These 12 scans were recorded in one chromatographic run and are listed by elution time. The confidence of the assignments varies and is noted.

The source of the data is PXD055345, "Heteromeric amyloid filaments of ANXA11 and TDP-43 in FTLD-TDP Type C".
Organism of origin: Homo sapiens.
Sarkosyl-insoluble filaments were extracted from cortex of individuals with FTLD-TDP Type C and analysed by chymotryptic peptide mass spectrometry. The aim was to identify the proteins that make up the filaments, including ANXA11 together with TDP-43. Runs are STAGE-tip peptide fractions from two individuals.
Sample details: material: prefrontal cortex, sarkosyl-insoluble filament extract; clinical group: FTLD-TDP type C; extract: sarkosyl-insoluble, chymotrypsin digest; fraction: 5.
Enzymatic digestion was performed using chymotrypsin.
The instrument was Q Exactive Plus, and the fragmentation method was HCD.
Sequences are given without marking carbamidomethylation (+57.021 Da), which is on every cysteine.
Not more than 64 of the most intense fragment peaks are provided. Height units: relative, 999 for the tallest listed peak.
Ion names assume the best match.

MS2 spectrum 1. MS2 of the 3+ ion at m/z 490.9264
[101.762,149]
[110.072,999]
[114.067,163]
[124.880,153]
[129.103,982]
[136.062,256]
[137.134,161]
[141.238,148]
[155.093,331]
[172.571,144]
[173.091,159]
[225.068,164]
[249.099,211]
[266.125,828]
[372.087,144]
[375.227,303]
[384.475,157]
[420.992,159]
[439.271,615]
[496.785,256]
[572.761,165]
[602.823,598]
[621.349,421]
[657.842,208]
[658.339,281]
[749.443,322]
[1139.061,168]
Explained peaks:
m/z 110.072: imm. H
m/z 249.099: b2-NH3
m/z 266.125: b2
m/z 375.227: y6++
m/z 439.271: y7++
m/z 496.785: y8++
m/z 602.823: y10++
m/z 621.349: y5
m/z 657.842: y11-H2O++
m/z 658.339: y11-NH3++
m/z 749.443: y6
Candidate peptides:
1. HQPDDKKKNRGF isolated at M+1 (0.90)
PTMs: none; Molecular formula: C63H100N22O19; Order taken from the database: H1-Q2, P3-D4, K8-F12

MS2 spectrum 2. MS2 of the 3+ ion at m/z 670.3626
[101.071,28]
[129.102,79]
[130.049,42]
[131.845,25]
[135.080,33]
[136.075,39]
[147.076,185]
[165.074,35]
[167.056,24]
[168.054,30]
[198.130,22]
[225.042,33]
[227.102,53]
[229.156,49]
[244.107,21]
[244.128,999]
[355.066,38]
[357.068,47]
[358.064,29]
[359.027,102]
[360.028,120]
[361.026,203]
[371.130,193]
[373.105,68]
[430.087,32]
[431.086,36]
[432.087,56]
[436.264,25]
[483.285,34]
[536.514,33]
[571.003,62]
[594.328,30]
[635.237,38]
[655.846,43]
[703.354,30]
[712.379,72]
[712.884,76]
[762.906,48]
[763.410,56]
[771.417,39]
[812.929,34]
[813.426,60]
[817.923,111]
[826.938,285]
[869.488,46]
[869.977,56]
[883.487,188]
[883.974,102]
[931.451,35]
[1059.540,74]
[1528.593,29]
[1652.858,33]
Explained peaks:
m/z 101.071: imm. Q
m/z 130.049: y1-NH3
m/z 136.075: imm. Y
m/z 147.076: y1
m/z 227.102: y2-NH3
m/z 244.128: y2
m/z 655.846: b12++
m/z 712.379: b13++
m/z 712.884: b13++ iso1
m/z 762.906: b14++
m/z 763.410: b14++ iso1
m/z 817.923: b15-H2O++
m/z 826.938: b15++
m/z 883.487: b16++
m/z 883.974: y16-NH3++
m/z 1059.540: b9
m/z 1652.858: b15
Candidate peptides:
1. KPTYQDRVAPPGLTQIPQ (0.90)
PTMs: none; Molecular formula: C90H145N25O27; Precursor mass error: -4.1 ppm; Cleavage: one end was not made by the enzyme; Order taken from the database: K1-A9, P10-G12

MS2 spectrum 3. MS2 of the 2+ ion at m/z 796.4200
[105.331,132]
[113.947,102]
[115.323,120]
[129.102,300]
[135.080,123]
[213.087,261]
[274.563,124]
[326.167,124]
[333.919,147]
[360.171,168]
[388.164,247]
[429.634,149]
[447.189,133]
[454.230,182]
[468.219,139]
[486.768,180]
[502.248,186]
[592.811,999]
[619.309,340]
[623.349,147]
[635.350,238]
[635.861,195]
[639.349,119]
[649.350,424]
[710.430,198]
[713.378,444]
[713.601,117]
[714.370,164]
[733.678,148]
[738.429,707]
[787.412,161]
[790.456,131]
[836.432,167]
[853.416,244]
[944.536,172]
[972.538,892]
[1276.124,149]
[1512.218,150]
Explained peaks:
m/z 213.087: internal PD
m/z 326.167: internal PDI
m/z 454.230: internal PDIQ
m/z 486.768: b9++
m/z 592.811: b11++
m/z 619.309: y5
m/z 639.349: b6
m/z 649.350: b12++
m/z 710.430: a7
m/z 713.378: b13++
m/z 738.429: b7
m/z 787.412: p-NH3++
m/z 853.416: y7
m/z 944.536: a9
m/z 972.538: b9
Candidate peptides:
1. IRSQPGVPHPDIQF isolated at M+1 (0.90)
PTMs: none; Molecular formula: C72H111N21O20; Order taken from the database: I1-G6, P8-H9, P10-D11

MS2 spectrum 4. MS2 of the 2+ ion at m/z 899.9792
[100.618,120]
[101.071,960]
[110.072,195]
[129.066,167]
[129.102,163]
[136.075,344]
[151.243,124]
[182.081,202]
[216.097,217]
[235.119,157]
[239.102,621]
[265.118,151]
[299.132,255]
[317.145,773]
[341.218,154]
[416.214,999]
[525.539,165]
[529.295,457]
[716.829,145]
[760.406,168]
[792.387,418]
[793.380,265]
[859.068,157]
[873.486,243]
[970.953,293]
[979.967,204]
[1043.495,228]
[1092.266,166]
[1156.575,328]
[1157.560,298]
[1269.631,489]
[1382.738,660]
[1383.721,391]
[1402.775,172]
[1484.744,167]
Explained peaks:
m/z 101.071: imm. Q
m/z 110.072: imm. H
m/z 129.066: internal AG
m/z 136.075: imm. Y
m/z 182.081: y1
m/z 216.097: internal SQ
m/z 235.119: internal HP
m/z 239.102: y2
m/z 299.132: b3-H2O
m/z 317.145: b3
m/z 341.218: internal QVI
m/z 416.214: b4
m/z 529.295: b5
m/z 792.387: y8
m/z 1043.495: y10
m/z 1156.575: y11
m/z 1382.738: y13
Candidate peptides:
1. TSQVIILNHPGQISAGY isolated at M+1 (0.99)
PTMs: none; Molecular formula: C80H128N22O25; Order taken from the database: T1-Q3, N8-H9, P10-A15

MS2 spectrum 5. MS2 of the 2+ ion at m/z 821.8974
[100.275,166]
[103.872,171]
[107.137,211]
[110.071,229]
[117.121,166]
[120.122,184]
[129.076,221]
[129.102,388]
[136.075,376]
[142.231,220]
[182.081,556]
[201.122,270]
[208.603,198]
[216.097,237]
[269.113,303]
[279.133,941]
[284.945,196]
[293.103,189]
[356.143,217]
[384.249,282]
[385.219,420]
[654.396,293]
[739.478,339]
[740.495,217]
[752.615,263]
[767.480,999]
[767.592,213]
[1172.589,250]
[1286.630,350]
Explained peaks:
m/z 136.075: imm. Y
m/z 182.081: y1
m/z 201.122: a2
m/z 216.097: internal TN
m/z 269.113: y2
m/z 356.143: y3
m/z 384.249: b7++
m/z 385.219: b3
m/z 654.396: b6
m/z 739.478: a7
m/z 767.480: b7
m/z 1172.589: b11
m/z 1286.630: b12
Candidate peptides:
1. DIRVGLIGSCTNSSY isolated at M+1 (0.99)
PTMs: only the fixed ones; Molecular formula: C68H112N20O25S; Order taken from the database: D1-R3, V4-L6, G8-T11

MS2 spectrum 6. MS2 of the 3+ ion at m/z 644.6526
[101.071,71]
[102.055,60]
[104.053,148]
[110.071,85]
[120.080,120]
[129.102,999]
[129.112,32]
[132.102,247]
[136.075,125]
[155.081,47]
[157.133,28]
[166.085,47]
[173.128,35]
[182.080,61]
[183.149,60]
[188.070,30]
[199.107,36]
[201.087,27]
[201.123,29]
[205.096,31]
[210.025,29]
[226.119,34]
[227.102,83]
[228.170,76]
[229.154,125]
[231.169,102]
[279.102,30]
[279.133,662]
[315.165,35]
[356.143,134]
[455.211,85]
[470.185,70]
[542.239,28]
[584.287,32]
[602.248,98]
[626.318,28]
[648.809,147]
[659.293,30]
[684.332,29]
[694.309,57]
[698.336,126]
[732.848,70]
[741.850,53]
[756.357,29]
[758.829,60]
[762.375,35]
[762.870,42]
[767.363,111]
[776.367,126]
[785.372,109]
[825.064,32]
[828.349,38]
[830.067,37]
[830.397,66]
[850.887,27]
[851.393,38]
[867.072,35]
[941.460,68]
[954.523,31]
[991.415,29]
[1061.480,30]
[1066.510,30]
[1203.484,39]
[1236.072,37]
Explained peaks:
m/z 102.055: imm. E
m/z 104.053: imm. M
m/z 120.080: imm. F
m/z 132.102: y1
m/z 136.075: imm. Y
m/z 231.169: y2
m/z 315.165: b3
m/z 356.143: internal PEE
m/z 455.211: internal PEEV
m/z 584.287: b10++
m/z 648.809: b11++
m/z 698.336: b12++
m/z 732.848: b13-H2O++
m/z 741.850: b13++
m/z 776.367: b14-H2O++
m/z 785.372: b14++
m/z 850.887: b15++
m/z 851.393: b15++ iso1
m/z 941.460: b8
Candidate peptides:
1. KGETKSFYPEEVSSMVL isolated at M+1 (0.99)
PTMs: none; Molecular formula: C86H135N19O29S; Order taken from the database: K1-E3, T4-Y8, P9-E10

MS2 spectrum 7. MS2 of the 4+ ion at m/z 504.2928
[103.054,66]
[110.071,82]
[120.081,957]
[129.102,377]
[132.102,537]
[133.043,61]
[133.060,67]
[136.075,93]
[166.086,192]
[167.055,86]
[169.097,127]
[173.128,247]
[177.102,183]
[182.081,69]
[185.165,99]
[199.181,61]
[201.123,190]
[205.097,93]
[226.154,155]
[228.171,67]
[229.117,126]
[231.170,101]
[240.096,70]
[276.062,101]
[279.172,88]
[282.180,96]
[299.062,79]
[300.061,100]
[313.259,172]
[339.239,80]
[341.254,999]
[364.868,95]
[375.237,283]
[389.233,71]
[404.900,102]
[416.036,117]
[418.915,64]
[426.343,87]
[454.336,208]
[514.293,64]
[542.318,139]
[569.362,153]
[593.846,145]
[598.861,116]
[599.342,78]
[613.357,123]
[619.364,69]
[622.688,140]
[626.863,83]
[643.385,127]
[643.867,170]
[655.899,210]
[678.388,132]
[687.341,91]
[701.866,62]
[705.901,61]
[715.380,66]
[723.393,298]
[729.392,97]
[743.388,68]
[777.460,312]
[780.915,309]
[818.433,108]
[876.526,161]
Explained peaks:
m/z 120.081: imm. F
m/z 132.102: y1
m/z 133.043: imm. C(cam)
m/z 177.102: internal GF-CO
m/z 201.123: internal ID-CO
m/z 205.097: internal GF
m/z 226.154: internal PK
m/z 228.171: b2
m/z 229.117: internal ID
m/z 276.062: internal DC
m/z 279.172: y2
m/z 313.259: a3
m/z 339.239: internal IPK
m/z 341.254: b3
m/z 426.343: a4
m/z 454.336: b4
m/z 542.318: b9++
m/z 569.362: b5
m/z 593.846: y10++
m/z 598.861: b10++
m/z 643.385: y11++
m/z 687.341: internal PKEQGF
m/z 723.393: y12++
m/z 729.392: b6
m/z 780.915: y13++
m/z 818.433: y7
Candidate peptides:
1. K(+42.05)GIIDCVVRIPKEQGFL (0.50)

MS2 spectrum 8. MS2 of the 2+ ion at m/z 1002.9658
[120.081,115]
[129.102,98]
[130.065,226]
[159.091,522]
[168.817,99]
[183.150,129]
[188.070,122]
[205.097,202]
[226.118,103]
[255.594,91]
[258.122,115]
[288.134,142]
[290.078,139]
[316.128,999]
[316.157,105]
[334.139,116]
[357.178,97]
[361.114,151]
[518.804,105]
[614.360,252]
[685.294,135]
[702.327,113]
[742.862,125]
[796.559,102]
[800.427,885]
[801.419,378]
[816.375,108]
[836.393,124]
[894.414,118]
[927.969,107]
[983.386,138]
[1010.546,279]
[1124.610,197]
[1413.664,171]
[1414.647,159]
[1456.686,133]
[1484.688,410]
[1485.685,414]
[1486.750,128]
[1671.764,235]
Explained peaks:
m/z 159.091: imm. W
m/z 205.097: y1
m/z 258.122: internal AW
m/z 290.078: internal CE
m/z 316.128: y2-H2O
m/z 334.139: y2
m/z 361.114: internal CEA
m/z 614.360: b6
m/z 685.294: internal PINCEA
m/z 742.862: b14++
m/z 800.427: b8
m/z 1010.546: b10
m/z 1124.610: b11
m/z 1413.664: b13
m/z 1484.688: b14
m/z 1485.685: b14 iso1
Candidate peptides:
1. RTLGSVGEPINCEAWEW isolated at M+1 (0.98)
PTMs: only the fixed ones; Molecular formula: C88H130N24O28S; Order taken from the database: R1-V6, G7-E8, P9-I10, C12-E13

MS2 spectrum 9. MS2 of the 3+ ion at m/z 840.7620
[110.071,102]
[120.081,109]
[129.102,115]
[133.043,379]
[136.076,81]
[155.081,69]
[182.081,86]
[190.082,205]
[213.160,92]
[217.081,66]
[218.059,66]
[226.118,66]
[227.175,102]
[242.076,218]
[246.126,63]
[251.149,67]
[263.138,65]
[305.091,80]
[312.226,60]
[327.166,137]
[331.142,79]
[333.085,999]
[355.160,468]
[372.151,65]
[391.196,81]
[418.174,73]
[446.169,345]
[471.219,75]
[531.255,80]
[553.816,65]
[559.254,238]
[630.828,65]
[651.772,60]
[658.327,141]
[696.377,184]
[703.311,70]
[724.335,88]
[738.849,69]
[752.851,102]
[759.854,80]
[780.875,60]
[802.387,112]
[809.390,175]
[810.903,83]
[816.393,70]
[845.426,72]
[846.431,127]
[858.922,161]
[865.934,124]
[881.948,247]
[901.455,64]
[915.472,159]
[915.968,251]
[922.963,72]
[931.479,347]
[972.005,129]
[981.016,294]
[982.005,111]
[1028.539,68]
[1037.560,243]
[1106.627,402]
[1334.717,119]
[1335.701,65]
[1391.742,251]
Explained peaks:
m/z 110.071: imm. H
m/z 133.043: imm. C(cam)
m/z 155.081: internal GP
m/z 213.160: internal LV
m/z 218.059: internal GC
m/z 226.118: internal PQ
m/z 227.175: y2-H2O
m/z 251.149: internal HL
m/z 305.091: a3
m/z 312.226: internal LVV
m/z 327.166: internal PQT
m/z 331.142: internal GCI
m/z 333.085: b3
m/z 372.151: internal AAND
m/z 418.174: a4
m/z 446.169: b4
m/z 531.255: a5
m/z 553.816: y9++
m/z 559.254: b5
m/z 658.327: b6
m/z 696.377: y12++
m/z 802.387: y14-NH3++
m/z 810.903: y14++
m/z 846.431: y15++
m/z 881.948: y16++
m/z 922.963: y17-NH3++
m/z 931.479: y17++
m/z 972.005: y18-H2O++
m/z 981.016: y18++
m/z 1028.539: y19-H2O++
m/z 1037.560: y19++
m/z 1106.627: y9
m/z 1334.717: y11
m/z 1391.742: y12
Candidate peptides:
1. DGCILVVAANDGPMPQTREHLLL isolated at M+1 (0.90)
PTMs: only the fixed ones; Molecular formula: C108H179N31O34S2; Order taken from the database: D1-C3, N10-D11, P13-M14, P15-L23

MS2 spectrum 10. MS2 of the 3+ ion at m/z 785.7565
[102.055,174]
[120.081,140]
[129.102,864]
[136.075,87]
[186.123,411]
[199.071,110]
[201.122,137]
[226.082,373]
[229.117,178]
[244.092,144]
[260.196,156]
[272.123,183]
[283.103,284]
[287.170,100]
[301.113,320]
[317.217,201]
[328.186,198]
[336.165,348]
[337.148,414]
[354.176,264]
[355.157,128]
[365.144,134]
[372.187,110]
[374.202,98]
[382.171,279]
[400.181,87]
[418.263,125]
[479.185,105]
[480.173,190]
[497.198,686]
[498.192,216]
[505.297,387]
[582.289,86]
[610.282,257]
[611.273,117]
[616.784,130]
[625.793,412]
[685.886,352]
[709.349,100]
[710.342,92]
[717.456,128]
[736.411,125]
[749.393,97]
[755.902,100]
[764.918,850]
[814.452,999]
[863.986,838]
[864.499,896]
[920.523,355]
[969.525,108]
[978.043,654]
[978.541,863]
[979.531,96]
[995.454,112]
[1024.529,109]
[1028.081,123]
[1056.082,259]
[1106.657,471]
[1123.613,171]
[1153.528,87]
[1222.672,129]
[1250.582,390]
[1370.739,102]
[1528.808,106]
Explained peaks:
m/z 102.055: a1
m/z 186.123: internal GK
m/z 201.122: y4-NH3++
m/z 226.082: b2-H2O
m/z 229.117: internal DI
m/z 244.092: b2
m/z 260.196: y2
m/z 272.123: internal GVD
m/z 283.103: b3-H2O
m/z 287.170: internal TGK
m/z 301.113: b3
m/z 317.217: y3
m/z 328.186: internal VDI
m/z 372.187: a4
m/z 374.202: internal STGK
m/z 382.171: b4-H2O
m/z 400.181: b4
m/z 418.263: y4
m/z 497.198: b5-H2O
m/z 505.297: y5
m/z 610.282: b6-H2O
m/z 685.886: y13++
m/z 709.349: b7-H2O
m/z 710.342: b7-NH3
m/z 717.456: y7
m/z 736.411: y14++
m/z 764.918: y15++
m/z 814.452: y16++
m/z 863.986: y17++
m/z 920.523: y18++
m/z 969.525: y19-NH3++
m/z 978.043: y19++
m/z 978.541: y19++ iso1
m/z 1056.082: y21++
Candidate peptides:
1. ENGVDIVVGTPGRLDDLVSTGKL isolated at M+1 (0.99)
PTMs: none; Molecular formula: C101H172N28O36; Order taken from the database: E1-N2, P11-D16, L17-V18, K22-L23

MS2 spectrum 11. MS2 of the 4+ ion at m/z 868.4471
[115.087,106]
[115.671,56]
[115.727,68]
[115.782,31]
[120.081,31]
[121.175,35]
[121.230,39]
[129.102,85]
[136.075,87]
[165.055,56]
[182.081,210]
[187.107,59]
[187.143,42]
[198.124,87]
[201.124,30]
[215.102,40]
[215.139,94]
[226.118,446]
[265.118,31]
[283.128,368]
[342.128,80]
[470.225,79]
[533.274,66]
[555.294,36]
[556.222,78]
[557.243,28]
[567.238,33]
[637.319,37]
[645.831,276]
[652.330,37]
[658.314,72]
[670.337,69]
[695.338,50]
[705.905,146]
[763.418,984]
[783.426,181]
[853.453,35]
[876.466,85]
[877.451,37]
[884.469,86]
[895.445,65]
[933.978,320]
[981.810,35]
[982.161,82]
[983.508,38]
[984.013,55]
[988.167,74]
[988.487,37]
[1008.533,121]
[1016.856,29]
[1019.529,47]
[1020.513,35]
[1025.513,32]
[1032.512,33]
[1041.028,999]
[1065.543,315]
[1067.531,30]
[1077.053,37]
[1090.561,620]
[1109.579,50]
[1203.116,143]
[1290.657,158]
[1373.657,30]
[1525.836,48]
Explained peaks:
m/z 136.075: imm. Y
m/z 182.081: y1
m/z 187.107: b2
m/z 187.143: internal IT-CO
m/z 198.124: internal PQ-CO
m/z 201.124: internal VT
m/z 215.102: internal DV
m/z 215.139: internal IT
m/z 226.118: internal PQ
m/z 265.118: y2-H2O
m/z 283.128: y2
m/z 342.128: internal DPE
m/z 470.225: internal PDEK
m/z 533.274: y9++
m/z 556.222: internal PEDVD
m/z 567.238: internal PQPDE
m/z 637.319: y11-NH3++
m/z 645.831: y11++
m/z 658.314: b6
m/z 670.337: internal PDEKSI
m/z 695.338: internal PQPDEK
m/z 705.905: b13++
m/z 763.418: b14++
m/z 876.466: b16++
m/z 933.978: b17++
m/z 983.508: b18++
m/z 984.013: b18++ iso1
m/z 1032.512: b19-NH3++
m/z 1041.028: b19++
m/z 1065.543: y9
m/z 1090.561: b20++
m/z 1203.116: b22++
m/z 1290.657: y11
m/z 1525.836: b14
Candidate peptides:
1. SVAERDLGVTRLLDPEDVDVPQPDEKSIITY isolated at M+1 (0.99)
PTMs: none; Molecular formula: C151H245N39O54; Order taken from the database: S1-V2, A3-D6, L7-L13, P15-E16, P21-Q22, P23-I29

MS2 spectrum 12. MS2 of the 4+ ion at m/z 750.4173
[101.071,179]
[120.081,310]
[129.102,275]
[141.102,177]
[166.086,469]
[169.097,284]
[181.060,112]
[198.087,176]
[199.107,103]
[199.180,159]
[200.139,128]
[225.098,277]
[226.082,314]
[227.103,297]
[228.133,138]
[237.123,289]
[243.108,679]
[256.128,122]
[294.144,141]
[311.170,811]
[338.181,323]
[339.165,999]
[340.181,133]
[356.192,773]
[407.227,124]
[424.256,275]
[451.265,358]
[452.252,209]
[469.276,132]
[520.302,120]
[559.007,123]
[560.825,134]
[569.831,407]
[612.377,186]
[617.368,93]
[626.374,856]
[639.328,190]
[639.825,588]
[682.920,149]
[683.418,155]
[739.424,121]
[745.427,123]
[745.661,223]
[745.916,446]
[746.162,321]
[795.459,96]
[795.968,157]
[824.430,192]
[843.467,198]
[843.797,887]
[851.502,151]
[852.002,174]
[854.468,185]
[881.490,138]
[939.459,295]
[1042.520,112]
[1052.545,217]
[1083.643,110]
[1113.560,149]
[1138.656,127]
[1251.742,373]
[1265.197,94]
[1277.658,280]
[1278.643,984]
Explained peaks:
m/z 101.071: a1
m/z 120.081: imm. F
m/z 141.102: internal PA-CO
m/z 166.086: y1
m/z 169.097: internal PA
m/z 199.107: internal PE-CO
m/z 200.139: internal AK
m/z 225.098: b2-H2O
m/z 226.082: b2-NH3
m/z 227.103: internal PE
m/z 228.133: internal NI
m/z 237.123: y2
m/z 243.108: b2
m/z 256.128: internal PAS
m/z 338.181: b3-H2O
m/z 339.165: b3-NH3
m/z 356.192: b3
m/z 451.265: b4-H2O
m/z 452.252: b4-NH3
m/z 469.276: b4
m/z 639.825: y12++
m/z 745.427: b16-H2O++
m/z 745.661: p-H2O++++
m/z 745.916: p-NH3++++
m/z 746.162: p-NH3++++ iso1
m/z 795.459: b17-NH3++
m/z 795.968: b17-NH3++ iso1
m/z 824.430: y8
m/z 843.797: y26+++
m/z 851.502: b18-H2O++
m/z 852.002: b18-NH3++
m/z 881.490: y27+++
m/z 939.459: y9
m/z 1052.545: y10
m/z 1265.197: y26++
m/z 1278.643: y12
Candidate peptides:
1. QNIIPASTGAAKAVGKVIPELN(+0.98)GKLTGMAF isolated at M+1 (0.90)
PTMs: deamidation on N22; Molecular formula: C134H225N35O40S; Order taken from the database: Q1-N2, P5-I18, P19-E20, G23-M28